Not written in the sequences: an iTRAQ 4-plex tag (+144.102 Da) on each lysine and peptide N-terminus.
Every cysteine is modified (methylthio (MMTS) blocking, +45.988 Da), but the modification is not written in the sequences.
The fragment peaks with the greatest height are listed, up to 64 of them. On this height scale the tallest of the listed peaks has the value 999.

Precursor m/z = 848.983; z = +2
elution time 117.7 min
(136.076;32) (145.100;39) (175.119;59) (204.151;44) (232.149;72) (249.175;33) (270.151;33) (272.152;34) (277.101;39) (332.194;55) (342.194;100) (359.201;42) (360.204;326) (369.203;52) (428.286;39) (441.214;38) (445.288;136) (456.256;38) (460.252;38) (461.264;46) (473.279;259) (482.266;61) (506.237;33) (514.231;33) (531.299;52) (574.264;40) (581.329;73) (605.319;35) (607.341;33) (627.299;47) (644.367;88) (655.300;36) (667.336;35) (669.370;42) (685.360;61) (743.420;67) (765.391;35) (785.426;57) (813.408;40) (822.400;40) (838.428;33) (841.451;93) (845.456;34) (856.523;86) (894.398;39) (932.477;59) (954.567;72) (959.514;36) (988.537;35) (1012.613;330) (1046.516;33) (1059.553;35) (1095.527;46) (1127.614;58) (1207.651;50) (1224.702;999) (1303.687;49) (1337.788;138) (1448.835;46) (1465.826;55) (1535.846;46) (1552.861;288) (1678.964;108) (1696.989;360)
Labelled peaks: 175.119 [y1], 460.252 [y4], 531.299 [y5], 644.367 [y6], 856.523 [y8], 1012.613 [y10], 1224.702 [y12], 1337.788 [y13], 1465.826 [y14], 360.204 [b2], 473.279 [b3], 685.360 [b5], 841.451 [b7], 1207.651 [y12-NH3], 1448.835 [y14-NH3], 342.194 [b2-H2O], 456.256 [b3-NH3], 445.288 [a3], 581.329 [int(PDGVIV)]
Sequences that fit:
1) SQLPDGVIVLAGVER [near certain]
Calculated monoisotopic mass: 1695.9641 Da; Organism: Acidithiobacillus ferrooxidans; Residues the ladder does not order: P4-D5, G6-V7, I8-V9, G12-E14

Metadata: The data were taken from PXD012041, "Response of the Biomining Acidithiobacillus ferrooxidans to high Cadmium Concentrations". Material from Acidithiobacillus ferrooxidans ATCC 53993 was analysed. Enzyme: trypsin. Spectrometer: TripleTOF 5600.